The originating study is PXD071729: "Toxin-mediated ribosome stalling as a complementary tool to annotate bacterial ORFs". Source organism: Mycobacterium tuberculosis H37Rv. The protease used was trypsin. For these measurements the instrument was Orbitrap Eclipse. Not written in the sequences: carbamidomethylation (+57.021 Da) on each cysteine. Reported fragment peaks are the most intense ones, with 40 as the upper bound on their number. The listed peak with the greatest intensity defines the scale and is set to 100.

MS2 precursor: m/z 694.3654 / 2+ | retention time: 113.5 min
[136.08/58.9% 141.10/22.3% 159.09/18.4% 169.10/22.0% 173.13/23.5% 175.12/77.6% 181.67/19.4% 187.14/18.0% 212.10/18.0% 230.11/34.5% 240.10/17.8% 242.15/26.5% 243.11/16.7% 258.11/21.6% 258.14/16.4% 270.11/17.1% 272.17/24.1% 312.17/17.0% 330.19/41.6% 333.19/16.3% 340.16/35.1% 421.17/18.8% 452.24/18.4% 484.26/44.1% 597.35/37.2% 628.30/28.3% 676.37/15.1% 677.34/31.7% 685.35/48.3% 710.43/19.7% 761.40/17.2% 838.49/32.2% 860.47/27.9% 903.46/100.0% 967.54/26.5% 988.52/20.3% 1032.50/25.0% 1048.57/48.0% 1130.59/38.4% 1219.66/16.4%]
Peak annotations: {"1048.57": "y9", "169.10": "b2", "340.16": "b4", "258.14": "y2-NH3", "141.10": "a2", "312.17": "a4", "685.35": "prec-H2O^2", "243.11": "AGN internal", "136.08": "Y immonium"}
Proposed peptides:
1. PAGNPTLYDAIQK (prob. 0.30)
Measured neutral mass: 1386.716 Da